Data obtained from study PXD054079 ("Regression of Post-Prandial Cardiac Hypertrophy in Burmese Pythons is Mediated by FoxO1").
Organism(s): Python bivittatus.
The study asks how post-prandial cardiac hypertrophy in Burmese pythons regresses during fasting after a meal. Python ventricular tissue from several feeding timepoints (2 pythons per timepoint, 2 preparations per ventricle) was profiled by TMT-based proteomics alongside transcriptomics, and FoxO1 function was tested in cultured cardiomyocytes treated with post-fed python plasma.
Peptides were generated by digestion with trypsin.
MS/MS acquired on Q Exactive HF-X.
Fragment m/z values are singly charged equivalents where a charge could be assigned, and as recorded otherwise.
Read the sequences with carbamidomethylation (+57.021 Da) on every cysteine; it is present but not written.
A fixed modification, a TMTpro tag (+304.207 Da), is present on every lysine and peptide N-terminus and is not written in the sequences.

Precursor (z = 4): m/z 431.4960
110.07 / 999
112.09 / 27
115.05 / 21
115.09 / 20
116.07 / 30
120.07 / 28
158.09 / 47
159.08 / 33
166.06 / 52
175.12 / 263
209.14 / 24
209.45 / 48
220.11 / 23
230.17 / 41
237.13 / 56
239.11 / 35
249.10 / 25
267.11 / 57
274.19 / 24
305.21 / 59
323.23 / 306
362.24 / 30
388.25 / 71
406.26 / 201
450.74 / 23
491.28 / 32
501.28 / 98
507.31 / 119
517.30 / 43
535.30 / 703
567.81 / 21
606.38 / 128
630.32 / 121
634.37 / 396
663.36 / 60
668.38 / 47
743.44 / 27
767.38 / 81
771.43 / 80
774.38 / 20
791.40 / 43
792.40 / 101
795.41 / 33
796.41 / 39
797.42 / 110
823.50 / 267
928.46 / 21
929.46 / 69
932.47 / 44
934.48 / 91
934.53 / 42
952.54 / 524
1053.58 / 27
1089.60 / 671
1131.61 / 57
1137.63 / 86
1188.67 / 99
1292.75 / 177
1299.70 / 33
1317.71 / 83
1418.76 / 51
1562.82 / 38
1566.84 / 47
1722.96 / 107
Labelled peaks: 110.07 -> H immonium; 535.30 -> b2; 1089.60 -> y6; 634.37 -> b3; 175.12 -> y1; 406.26 -> b1; 606.38 -> a3; 507.31 -> a2; 1722.96 -> p; 1188.67 -> y7; 1317.71 -> y8; 305.21 -> intact tag; 158.09 -> y1-NH3; 517.30 -> b2-H2O; 1299.70 -> y8-H2O; 112.09 -> R-NH3 immonium
Best candidate: TEVEESKHR (good, 95%)
PTMs: only the fixed ones
Calculated monoisotopic mass: 1721.9557 Da
Mass error: -0.5 ppm
Protein's organism: Python bivittatus
Order not shown by the fragments: E4-H8